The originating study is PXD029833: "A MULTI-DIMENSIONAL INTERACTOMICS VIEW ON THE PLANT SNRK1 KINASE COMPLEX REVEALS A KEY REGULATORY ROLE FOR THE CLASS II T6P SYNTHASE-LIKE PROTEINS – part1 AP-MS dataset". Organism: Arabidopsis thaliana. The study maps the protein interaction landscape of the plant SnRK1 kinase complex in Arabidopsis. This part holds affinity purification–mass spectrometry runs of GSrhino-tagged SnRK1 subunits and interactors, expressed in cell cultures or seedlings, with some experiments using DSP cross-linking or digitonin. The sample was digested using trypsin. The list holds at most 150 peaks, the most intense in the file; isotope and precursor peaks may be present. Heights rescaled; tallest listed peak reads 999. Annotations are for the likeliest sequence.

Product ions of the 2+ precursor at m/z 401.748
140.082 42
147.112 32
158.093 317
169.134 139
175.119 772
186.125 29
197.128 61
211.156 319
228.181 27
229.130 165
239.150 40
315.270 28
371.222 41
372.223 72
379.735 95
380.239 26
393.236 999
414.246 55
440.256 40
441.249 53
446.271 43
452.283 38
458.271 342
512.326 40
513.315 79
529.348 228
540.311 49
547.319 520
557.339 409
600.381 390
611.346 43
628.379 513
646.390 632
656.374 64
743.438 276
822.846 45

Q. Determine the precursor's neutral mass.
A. Computed: 801.481 Da. Method: (m/z − 1.00728) × 2.

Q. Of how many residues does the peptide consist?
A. The peptide is 7 residues long.

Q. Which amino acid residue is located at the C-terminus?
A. R (arginine).

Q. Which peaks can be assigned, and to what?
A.
m/z 175.119: y1
m/z 446.271: y4
m/z 547.319: y5
m/z 646.390: y6
m/z 458.271: b4
m/z 557.339: b5
m/z 628.379: b6
m/z 158.093: y1-NH3
m/z 229.130: y2-NH3
m/z 239.150: b2-NH3
m/z 440.256: b4-H2O
m/z 441.249: b4-NH3
m/z 540.311: b5-NH3
m/z 611.346: b6-NH3
m/z 228.181: a2
m/z 529.348: a5
m/z 600.381: a6
m/z 393.236: prec-NH3++

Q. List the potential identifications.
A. RVTTVAR - secure

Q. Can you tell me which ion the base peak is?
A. You are looking at prec-NH3++ at m/z 393.236, which corresponds to the whole peptide after loss of ammonia.

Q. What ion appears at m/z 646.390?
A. Assignment for m/z 646.390: y6, i.e. the last 6 residues (VTTVAR), charge 1+.